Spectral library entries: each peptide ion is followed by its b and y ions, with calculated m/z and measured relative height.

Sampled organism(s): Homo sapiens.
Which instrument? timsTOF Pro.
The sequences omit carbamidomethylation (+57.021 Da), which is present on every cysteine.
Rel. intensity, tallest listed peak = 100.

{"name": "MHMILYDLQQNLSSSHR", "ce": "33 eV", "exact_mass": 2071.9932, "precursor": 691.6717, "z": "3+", "mz_array": [257.119, 269.107, 399.210, 400.147, 452.706, 486.242, 513.231, 573.274, 573.278, 626.315, 686.358, 724.350, 780.892, 789.379, 800.401, 902.954, 904.406, 928.460, 971.484, 1017.490, 1056.518, 1145.548, 1273.607, 1284.629], "intensity_array": [24, 50, 56, 26, 26, 31, 66, 100, 70, 39, 16, 38, 45, 41, 41, 44, 44, 31, 46, 30, 34, 36, 28, 62], "annotation": ["b4²⁺", "b2", "y3", "b3", "b7²⁺", "y4", "b4", "y5", "b9²⁺", "b5", "y6", "y12²⁺", "y13²⁺", "b6", "y7", "y15²⁺", "b7", "y8", "y16²⁺", "b8", "y9", "b9", "b10", "y11"]}

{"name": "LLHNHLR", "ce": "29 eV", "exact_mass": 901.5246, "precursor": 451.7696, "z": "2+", "mz_array": [364.234, 425.262, 478.277, 539.305, 676.364, 789.448], "intensity_array": [38, 64, 35, 79, 71, 100], "annotation": ["b3", "y3", "b4", "y4", "y5", "y6"]}

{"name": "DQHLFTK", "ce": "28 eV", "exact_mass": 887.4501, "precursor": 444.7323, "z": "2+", "mz_array": [381.152, 395.229, 494.236, 508.313, 645.372, 742.352], "intensity_array": [100, 89, 49, 49, 71, 15], "annotation": ["b3", "y3", "b4", "y4", "y5", "b6"]}